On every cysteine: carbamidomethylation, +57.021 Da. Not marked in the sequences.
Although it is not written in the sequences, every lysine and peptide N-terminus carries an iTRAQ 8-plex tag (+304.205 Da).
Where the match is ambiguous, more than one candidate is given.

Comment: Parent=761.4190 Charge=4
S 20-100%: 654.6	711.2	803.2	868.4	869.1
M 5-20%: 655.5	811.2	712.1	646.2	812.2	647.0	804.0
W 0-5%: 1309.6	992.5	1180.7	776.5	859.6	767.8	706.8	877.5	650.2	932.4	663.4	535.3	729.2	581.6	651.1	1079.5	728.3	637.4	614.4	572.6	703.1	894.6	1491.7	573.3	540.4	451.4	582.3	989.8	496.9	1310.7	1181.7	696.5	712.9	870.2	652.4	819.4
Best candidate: TEQLTDSTEISLLPPDIDRYK
Confidence in the match: 99%
Mods: only the fixed ones
Chemical formula: C120[13C]14H220N32[15N]2O45
Calculated mass: 3041.6382 Da
Share of listed intensity explained: 63%
Bond coverage: 5 of 20
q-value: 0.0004
Stretches of unproven order: T1-D6, S7-E9, S11-L12, P14-K21
Assigned peaks: 654.6 [y8²⁺] | 711.2 [y9²⁺] | 803.2 [b12-H2O²⁺] | 868.4 [b13²⁺] | 811.2 [y11²⁺] | 1309.6 [b9] | 992.5 [b6] | 1310.7 [b9 isotope]

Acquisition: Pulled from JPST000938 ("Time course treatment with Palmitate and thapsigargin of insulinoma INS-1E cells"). Sampled organism(s): Rattus rattus. Sample conditions: material: INS-1E insulinoma cells; strain: INS-1E. Digestion: trypsin. Spectra from LTQ Orbitrap Velos, fragmentation method CID. Fragment masses are of low resolution, good to about 0.5 m/z.